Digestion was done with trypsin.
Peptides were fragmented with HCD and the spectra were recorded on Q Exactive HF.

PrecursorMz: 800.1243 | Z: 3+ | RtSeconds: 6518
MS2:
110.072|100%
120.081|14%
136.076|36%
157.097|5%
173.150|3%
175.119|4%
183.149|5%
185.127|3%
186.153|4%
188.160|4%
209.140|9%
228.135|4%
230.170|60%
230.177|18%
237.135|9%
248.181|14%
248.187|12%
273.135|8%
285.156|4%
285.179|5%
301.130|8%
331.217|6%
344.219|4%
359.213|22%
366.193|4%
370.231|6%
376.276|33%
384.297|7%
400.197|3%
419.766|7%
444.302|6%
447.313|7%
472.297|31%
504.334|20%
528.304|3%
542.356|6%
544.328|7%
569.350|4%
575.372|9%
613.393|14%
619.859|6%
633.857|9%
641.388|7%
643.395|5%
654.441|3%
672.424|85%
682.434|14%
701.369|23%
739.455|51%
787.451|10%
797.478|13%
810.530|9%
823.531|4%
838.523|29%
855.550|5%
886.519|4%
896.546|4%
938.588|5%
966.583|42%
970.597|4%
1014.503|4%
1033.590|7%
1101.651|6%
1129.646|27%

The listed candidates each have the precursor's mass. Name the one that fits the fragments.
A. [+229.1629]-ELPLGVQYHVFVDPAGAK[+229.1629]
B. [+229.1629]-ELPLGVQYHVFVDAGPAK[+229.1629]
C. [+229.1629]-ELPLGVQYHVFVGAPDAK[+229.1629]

Select A ([+229.1629]-ELPLGVQYHVFVDPAGAK[+229.1629]). The b and y ion matches total 17 for A, 15 for B and 14 for C.

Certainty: almost certain, 99%
Annotated peaks:
110.072: immonium H
120.081: immonium F
136.076: immonium Y
157.097: internal GV
209.140: internal HV-CO
228.135: internal VQ
230.170: cleaved tag
237.135: internal HV
273.135: internal YH-CO
285.156: internal GVQ
301.130: internal YH
331.217: a1
359.213: b1
376.276: y1
400.197: internal YHV
444.302: a2
447.313: y2
472.297: b2
504.334: y3
569.350: b3
575.372: y4
633.857: b9++
654.441: a4
672.424: y5
682.434: b4
739.455: b5
787.451: y6
810.530: a6
838.523: b6
886.519: y7
938.588: a7
966.583: b7
1033.590: y8
1101.651: a8
1129.646: b8